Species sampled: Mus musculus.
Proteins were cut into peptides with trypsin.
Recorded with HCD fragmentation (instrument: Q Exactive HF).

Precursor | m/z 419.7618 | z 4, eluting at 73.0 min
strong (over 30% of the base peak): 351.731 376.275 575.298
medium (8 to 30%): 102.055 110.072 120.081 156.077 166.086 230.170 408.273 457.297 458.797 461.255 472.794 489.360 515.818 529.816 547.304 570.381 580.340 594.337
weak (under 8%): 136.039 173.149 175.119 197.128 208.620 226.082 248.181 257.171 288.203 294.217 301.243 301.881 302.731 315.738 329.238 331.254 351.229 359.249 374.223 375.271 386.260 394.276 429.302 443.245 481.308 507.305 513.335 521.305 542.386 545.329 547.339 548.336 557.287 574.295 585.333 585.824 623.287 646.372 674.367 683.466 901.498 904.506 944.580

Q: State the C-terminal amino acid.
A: Lysine (K)

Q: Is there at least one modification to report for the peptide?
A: Yes, it carries a TMT 6/10/11-plex tag on the N-terminus, a TMT 6/10/11-plex tag on K1 and a TMT 6/10/11-plex tag on K8.

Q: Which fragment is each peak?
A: immonium E = 102.055, cleaved tag = 230.170, b1++ = 294.217, b2++ = 351.731, y1-NH3 = 359.249, y1 = 376.275, b3++ = 408.273, b4++ = 472.794, y2 = 489.360, b5-NH3++ = 521.305, b5++ = 529.816, b6-H2O++ = 585.333, b6-NH3++ = 585.824, b6++ = 594.337, b4 = 944.580

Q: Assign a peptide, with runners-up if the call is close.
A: (+229.16)-K(+229.16)DLENEIK(+229.16)
Confidence in the match: high, 99%

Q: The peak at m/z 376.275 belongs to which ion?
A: At m/z 376.275: y1, corresponding to the last residue (K), charge 1+.

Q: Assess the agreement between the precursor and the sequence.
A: Calc. m/z 419.7604, error +3.3 ppm.

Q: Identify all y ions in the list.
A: y1 and y2.